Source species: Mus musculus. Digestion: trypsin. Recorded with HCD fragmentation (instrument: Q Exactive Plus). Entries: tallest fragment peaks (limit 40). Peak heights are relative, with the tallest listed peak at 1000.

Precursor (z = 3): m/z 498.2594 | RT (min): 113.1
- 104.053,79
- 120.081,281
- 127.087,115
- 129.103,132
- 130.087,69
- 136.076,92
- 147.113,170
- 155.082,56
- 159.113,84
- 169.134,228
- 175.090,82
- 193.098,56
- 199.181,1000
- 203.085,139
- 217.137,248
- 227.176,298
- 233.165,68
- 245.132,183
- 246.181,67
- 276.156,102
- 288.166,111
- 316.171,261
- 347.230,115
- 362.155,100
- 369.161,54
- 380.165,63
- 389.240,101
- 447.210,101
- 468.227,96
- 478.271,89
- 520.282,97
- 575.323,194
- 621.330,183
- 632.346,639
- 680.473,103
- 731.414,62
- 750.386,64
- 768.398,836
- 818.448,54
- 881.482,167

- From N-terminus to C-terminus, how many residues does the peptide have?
  A total of 14 residues.

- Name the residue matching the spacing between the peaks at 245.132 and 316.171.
  The difference is 71.039, which corresponds to alanine (A), residue mass 71.037.

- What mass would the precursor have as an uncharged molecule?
  Subtract 1.00728 from the m/z and multiply the result by 3: 1491.756 Da.

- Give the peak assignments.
  y1 +K = 147.113; y2 +V = 246.181; y3 +T = 347.230; y4 +M = 478.271; y5 +P = 575.323; y5^2+ = 288.166; y6 +G = 632.346; y7 +V = 731.414; y8 +S = 818.448; b2 +LM = 245.132; b3 +A = 316.171; b4 +M = 447.210; y1-18 = 129.103; y1-17 = 130.087; a2 = 217.137; M immonium = 104.053

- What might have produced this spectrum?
  LMAMIDSVGPMTVK
Reliability: almost certain, 99%

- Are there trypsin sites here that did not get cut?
  Count: 0.